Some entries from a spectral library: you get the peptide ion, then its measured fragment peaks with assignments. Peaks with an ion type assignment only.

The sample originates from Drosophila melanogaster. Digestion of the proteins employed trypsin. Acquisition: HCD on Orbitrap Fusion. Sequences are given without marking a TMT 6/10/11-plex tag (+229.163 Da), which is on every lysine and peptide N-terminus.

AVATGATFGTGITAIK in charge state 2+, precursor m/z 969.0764
120.081; 4.5 (immonium F)
230.170; 100.0 (whole tag)
273.212; 20.7 (a1)
301.207; 51.3 (b1)
372.280; 17.1 (a2)
376.275; 64.5 (y1)
400.275; 44.2 (b2)
443.317; 6.4 (a3)
471.312; 38.0 (b3)
489.359; 25.6 (y2)
544.364; 4.6 (a4)
560.396; 19.4 (y3)
572.360; 21.7 (b4)
611.371; 3.5 (b5-H2O)
629.381; 20.6 (b5)
661.443; 29.9 (y4)
672.423; 9.1 (a6)
700.418; 26.5 (b6)
773.468; 3.3 (a7)
774.527; 4.8 (y5)
783.455; 6.0 (b7-H2O)
801.465; 23.6 (b7)
831.549; 17.7 (y6)
920.539; 3.8 (a8)
930.524; 5.9 (b8-H2O)
932.596; 5.7 (y7)
948.532; 8.3 (b8)
960.072; 6.2 (prec-H2O++)
989.617; 19.6 (y8)
1005.554; 10.6 (b9)
1106.601; 7.2 (b10)
1136.687; 10.3 (y9)
1163.625; 11.3 (b11)
1237.734; 9.6 (y10)
1276.707; 8.9 (b12)
1308.766; 2.8 (y11)
1365.791; 8.0 (y12)
1377.754; 5.5 (b13)
1448.790; 5.0 (b14)
1466.841; 6.9 (y13)
1537.875; 6.3 (y14)
ID confidence: 99%

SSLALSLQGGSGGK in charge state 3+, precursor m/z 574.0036
145.061; 2.3 (internal GS)
173.128; 11.6 (internal SL-CO)
183.113; 5.2 (internal SL-H2O)
186.087; 4.4 (internal QG)
201.123; 7.4 (internal SL)
230.170; 27.8 (whole tag)
242.150; 5.6 (internal LQ)
243.108; 1.7 (internal QGG)
280.173; 2.4 (y4-H2O++)
308.684; 4.1 (y5-H2O++)
317.202; 3.3 (b1)
376.275; 18.3 (y1)
401.224; 9.7 (y7-H2O++)
404.234; 9.6 (b2)
433.297; 28.2 (y2)
489.323; 7.1 (a3)
490.318; 51.5 (y3)
499.307; 2.2 (b3-H2O)
517.318; 38.6 (b3)
559.340; 2.0 (y4-H2O)
560.360; 6.2 (a4)
577.350; 25.5 (y4)
588.355; 100.0 (b4)
616.361; 2.6 (y5-H2O)
634.372; 30.7 (y5)
673.383; 8.6 (y6-H2O)
673.444; 5.7 (a5)
691.393; 83.7 (y6)
701.439; 56.0 (b5)
760.476; 6.8 (a6)
770.460; 70.7 (b6-H2O)
788.471; 69.5 (b6)
801.442; 4.0 (y7-H2O)
802.424; 18.4 (y7-NH3)
819.452; 15.7 (y7)
873.560; 2.7 (a7)
883.544; 11.8 (b7-H2O)
901.555; 7.5 (b7)
1029.614; 2.7 (b8)
ID confidence: 99%